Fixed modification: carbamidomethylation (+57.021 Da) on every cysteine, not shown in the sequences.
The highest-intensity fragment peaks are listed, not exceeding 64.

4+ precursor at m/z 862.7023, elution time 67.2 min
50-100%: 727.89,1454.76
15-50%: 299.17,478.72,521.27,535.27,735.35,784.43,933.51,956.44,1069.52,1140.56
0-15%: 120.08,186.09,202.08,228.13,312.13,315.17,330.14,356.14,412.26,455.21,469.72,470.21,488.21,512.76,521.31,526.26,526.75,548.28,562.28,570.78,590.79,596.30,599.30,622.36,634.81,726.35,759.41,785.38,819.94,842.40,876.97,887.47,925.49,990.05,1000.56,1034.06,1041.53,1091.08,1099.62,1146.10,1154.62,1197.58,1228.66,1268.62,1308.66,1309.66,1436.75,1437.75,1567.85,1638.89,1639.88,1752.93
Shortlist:
- TN[Deamidated]DRPSIGNLAGANSLLNALPEEVIQHTFNLK [95%]
PTMs: deamidation on N2; Intensity explained: 91%; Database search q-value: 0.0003; Neutral mass: 3446.780 Da; Stretches of unproven order: T1-R4, P5-I7, N14-S15, P21-E22, F29-K32
Peak labels: imm(F) = 120.08, internal AN = 186.09, internal NS = 202.08, internal NL = 228.13, internal NLA = 299.17, internal NSL = 315.17, internal GANS = 330.14, internal PEE = 356.14, internal LLNA = 412.26, internal PEEV = 455.21, b9-H2O^2+ = 469.72, b9-NH3^2+ = 470.21, b9^2+ = 478.72, b4 = 488.21, y4 = 521.31, b10-H2O^2+ = 526.26, b10-NH3^2+ = 526.75, b10^2+ = 535.27, b11-NH3^2+ = 562.28, b11^2+ = 570.78, b12-NH3^2+ = 590.79, b12^2+ = 599.30, y5 = 622.36, b13^2+ = 634.81, b15-H2O^2+ = 726.35, y12^2+ = 727.89, b15^2+ = 735.35, y6 = 759.41, y13^2+ = 784.43, b7 = 785.38, y14^2+ = 819.94, b8 = 842.40, y15^2+ = 876.97, y7 = 887.47, y16^2+ = 933.51, b9 = 956.44, y17^2+ = 990.05, y8 = 1000.56, a10 = 1041.53, b10 = 1069.52, y9 = 1099.62, b11 = 1140.56, y21-NH3^2+ = 1146.10, y21^2+ = 1154.62, b12 = 1197.58, y10 = 1228.66, b13 = 1268.62, y12-H2O = 1436.75, y12-NH3 = 1437.75, y12 = 1454.76, y13 = 1567.85, y14 = 1638.89, y14 iso1 = 1639.88, y15 = 1752.93

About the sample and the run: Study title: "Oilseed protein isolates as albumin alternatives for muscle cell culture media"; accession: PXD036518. The study tests bulk oilseed protein isolates from rapeseed, cottonseed and soybean as cheap replacements for recombinant albumin in serum-free media for bovine muscle stem cells. The isolates were characterized by shotgun proteomics to relate their protein composition to their function in culture. Digestion enzyme: trypsin. Spectra were recorded on Orbitrap Exploris 480 using HCD fragmentation.